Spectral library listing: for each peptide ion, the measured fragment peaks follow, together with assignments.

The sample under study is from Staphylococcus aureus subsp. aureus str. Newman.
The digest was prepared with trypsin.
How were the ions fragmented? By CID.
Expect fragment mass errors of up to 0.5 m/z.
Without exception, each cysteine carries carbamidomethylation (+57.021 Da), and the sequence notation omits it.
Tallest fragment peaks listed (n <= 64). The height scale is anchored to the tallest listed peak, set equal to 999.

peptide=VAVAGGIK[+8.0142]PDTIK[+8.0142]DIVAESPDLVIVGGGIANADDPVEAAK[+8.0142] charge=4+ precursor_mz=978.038
731.7|170
737.5|156 y7
769.2|210
797.6|334 b16(2+)
807.0|566 b24(3+)
810.0|139
811.2|200
815.8|142
833.1|180 b17(2+)
840.0|320 b25(3+)
850.8|168
859.2|161
872.3|189
894.6|199
895.8|342
896.8|293
897.6|277
902.1|220
902.8|732
906.2|219
910.9|186
917.9|160
923.7|182
934.6|318 b29(3+)
935.7|187
940.9|156
949.0|154
953.7|148
954.5|227
956.1|178
958.5|159
959.6|289
960.4|429
961.4|152
1019.9|303
1020.5|351
1037.4|378 y10
1047.2|183 b21(2+)
1058.3|208
1099.4|192
1103.7|221 b22(2+)
1107.7|214
1108.6|460 y11
1123.1|141 y23(2+)
1126.0|174
1132.9|199
1144.5|203
1153.3|999 b23(2+)
1166.6|199
1189.5|145
1190.5|162
1200.5|161
1205.2|218
1209.8|639 b24(2+)
1215.4|218
1220.2|158
1229.1|175
1252.8|210
1259.3|257 b25(2+)
1260.1|221
1328.1|179
1344.9|484 b28(2+)
1353.9|242
1402.5|143
Chance of being right: 99%